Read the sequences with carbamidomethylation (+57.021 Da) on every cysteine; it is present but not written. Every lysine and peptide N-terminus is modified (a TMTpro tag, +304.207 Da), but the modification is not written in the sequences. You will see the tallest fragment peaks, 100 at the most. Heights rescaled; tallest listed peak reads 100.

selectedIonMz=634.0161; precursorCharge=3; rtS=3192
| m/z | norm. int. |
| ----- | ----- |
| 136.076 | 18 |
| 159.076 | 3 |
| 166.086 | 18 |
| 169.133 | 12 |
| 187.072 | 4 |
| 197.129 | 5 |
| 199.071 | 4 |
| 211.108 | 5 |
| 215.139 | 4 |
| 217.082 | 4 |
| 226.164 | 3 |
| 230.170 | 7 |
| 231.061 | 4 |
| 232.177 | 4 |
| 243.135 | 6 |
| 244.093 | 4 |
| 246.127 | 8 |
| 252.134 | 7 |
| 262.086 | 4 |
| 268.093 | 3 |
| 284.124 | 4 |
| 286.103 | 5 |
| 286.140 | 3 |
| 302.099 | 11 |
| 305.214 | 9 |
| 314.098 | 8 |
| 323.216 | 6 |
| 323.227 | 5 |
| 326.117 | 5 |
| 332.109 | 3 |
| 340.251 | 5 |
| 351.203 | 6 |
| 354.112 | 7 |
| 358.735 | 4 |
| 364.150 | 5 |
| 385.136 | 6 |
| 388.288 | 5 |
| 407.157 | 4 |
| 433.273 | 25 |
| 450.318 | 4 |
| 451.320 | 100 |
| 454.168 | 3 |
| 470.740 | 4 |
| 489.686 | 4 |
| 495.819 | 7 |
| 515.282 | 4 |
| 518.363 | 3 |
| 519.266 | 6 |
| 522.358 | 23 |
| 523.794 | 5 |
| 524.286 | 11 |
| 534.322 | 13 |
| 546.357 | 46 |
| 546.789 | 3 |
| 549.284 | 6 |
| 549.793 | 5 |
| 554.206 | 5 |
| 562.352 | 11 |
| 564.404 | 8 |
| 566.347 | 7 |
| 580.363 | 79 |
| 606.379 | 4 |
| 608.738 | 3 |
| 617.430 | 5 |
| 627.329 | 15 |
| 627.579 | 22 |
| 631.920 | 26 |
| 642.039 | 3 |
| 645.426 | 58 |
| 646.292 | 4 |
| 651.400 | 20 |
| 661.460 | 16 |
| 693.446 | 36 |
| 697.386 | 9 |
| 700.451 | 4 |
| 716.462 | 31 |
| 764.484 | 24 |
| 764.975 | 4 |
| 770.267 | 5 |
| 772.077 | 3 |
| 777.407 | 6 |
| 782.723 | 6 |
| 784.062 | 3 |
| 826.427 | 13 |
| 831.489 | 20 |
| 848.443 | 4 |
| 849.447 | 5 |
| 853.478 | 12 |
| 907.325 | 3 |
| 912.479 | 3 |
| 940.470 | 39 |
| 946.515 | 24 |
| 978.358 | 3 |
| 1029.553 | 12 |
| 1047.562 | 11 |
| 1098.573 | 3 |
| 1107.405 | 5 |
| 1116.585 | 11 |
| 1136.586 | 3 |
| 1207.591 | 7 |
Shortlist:
1. QLVADDTCLEK | confident, 99%
Molecular formula: C69[13C]14H140N16[15N]4O27S
Calculated monoisotopic mass: 1899.0269 Da
Explained intensity: 50%
Species: Mus musculus
Stretches of unproven order: none
Identified fragments:
* 159.076 = internal-AD-CO
* 187.072 = internal-AD
* 199.071 = internal-DT-H2O
* 215.139 = internal-LE-CO
* 217.082 = internal-DT
* 226.164 = y1 2+
* 231.061 = internal-DD
* 243.135 = internal-LE
* 262.086 = internal-TC
* 286.140 = internal-VAD
* 302.099 = internal-ADD
* 305.214 = tag ion
* 314.098 = internal-DDT-H2O
* 332.109 = internal-DDT
* 433.273 = b1
* 451.320 = y1
* 518.363 = a2
* 546.357 = b2
* 562.352 = y2-H2O
* 580.363 = y2
* 617.430 = a3
* 645.426 = b3
* 693.446 = y3
* 716.462 = b4
* 831.489 = b5
* 853.478 = y4
* 946.515 = b6
* 1029.553 = b7-H2O
* 1047.562 = b7
* 1207.591 = b8

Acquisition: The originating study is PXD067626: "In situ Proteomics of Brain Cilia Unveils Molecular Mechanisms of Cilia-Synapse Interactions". Source organism: Mus musculus. Conditions of this sample: extract: streptavidin-enriched biotinylated proteins; fraction: fraction 4. The enzyme used for digestion was trypsin. Peptide fragmentation: HCD.